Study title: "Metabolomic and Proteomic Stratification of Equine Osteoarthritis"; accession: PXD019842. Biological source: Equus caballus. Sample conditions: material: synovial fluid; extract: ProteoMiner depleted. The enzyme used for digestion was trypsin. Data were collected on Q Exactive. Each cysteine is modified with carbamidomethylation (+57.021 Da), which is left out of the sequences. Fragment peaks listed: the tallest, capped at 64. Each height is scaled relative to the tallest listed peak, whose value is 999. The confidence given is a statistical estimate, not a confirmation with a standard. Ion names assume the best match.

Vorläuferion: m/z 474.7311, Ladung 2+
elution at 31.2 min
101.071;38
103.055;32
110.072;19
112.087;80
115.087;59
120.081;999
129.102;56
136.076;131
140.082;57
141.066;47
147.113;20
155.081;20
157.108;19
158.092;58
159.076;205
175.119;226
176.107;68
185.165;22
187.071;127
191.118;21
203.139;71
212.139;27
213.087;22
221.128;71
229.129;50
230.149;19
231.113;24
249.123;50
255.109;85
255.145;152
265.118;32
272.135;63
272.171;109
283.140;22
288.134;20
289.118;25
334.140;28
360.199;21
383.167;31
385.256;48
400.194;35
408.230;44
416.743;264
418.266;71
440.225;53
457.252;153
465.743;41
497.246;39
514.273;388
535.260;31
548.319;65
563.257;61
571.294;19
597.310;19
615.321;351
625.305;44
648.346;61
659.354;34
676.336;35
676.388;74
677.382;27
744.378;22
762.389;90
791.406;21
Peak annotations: 175.12 (y1 +R) | 360.20 (y3 +GQ) | 457.25 (y4 +P) | 229.13 (y4++) | 514.27 (y5 +G) | 615.32 (y6 +T) | 762.39 (y7 +F) | 187.07 (b2 +DA) | 334.14 (b3 +F) | 157.11 (y1-H2O) | 158.09 (y1-NH3) | 440.23 (y4-NH3) | 497.25 (y5-NH3) | 597.31 (y6-H2O) | 744.38 (y7-H2O) | 159.08 (a2) | 155.08 (GP internal) | 221.13 (FT-CO internal) | 231.11 (FT-H2O internal) | 249.12 (FT internal) | 283.14 (PGQ internal) | 101.07 (Q immonium) | 112.09 (R-NH3 immonium) | 120.08 (F immonium)
First choice: DAFTGPGQR
Confidence: 99%
Mass error: +1.6 ppm; Share of listed intensity explained: 59%; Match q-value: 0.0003; Species: Equus caballus; Residues whose order the peaks leave open: D1-A2, G7-Q8
Probably mixed in: DRQYLPR [z=2] - 272.14 (b2) | 272.17 (y2) | 385.26 (y3) | 400.19 (b3) | 548.32 (y4) | 563.26 (b4) | 676.34 (b5)